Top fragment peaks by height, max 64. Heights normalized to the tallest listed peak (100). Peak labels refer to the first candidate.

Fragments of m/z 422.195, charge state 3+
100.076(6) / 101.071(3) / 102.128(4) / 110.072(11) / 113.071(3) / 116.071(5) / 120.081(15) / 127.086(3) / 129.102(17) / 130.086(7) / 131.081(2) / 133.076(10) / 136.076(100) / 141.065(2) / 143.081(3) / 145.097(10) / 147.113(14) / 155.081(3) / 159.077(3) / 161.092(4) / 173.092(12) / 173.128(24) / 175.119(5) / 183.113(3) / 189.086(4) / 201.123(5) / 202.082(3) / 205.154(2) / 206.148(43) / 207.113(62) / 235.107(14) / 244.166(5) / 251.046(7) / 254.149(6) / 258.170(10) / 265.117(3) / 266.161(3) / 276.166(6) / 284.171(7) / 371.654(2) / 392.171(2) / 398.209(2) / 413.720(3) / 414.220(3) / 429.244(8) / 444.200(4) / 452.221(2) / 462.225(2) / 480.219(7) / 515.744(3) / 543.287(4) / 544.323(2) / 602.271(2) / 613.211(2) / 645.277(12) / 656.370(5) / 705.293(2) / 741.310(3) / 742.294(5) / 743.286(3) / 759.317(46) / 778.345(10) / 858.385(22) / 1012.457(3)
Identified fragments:
mz,ion
147.113,y1 +K
284.171,y2 +H
444.200,y3 +C[Carbamidomethyl]
645.277,y5 +SN
759.317,y6 +N
858.385,y7 +V
480.219,y8++ +T
515.744,y9++ +A
235.107,b2 +AY
129.102,y1-H2O
130.086,y1-NH3
266.161,y2-H2O
741.310,y6-H2O
742.294,y6-NH3
371.654,y6-NH3++
1012.457,y9-H2O
207.113,a2
145.097,int(AT-CO)
155.081,int(AT-H2O)
173.092,int(AT)
173.128,int(TV-CO)
183.113,int(TV-H2O)
201.123,int(TV)
202.082,int(NS)
110.072,immonium H
136.076,immonium Y
Candidate: AYATVNSNC[Carbamidomethyl]HK (prob. 0.99)
Modifications: carbamidomethylation on C9; Elemental formula: C52H81N17O18S; Theoretical neutral mass: 1263.5666 Da; Intensity explained: 66%; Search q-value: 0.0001; Protein's organism: Danio rerio; Order not fixed by the main ion series: A1-Y2, S7-N8

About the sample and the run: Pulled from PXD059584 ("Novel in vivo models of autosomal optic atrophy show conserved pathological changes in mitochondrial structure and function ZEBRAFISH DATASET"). The sample under study is from Danio rerio. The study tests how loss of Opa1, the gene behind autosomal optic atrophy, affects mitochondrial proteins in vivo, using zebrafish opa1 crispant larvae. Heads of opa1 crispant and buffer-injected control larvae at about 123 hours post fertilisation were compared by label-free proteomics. The sample: material: larval heads. Protein digestion was performed with trypsin. Data were collected on Q Exactive. The software merged each recognised isotope cluster into one peak at charge 1.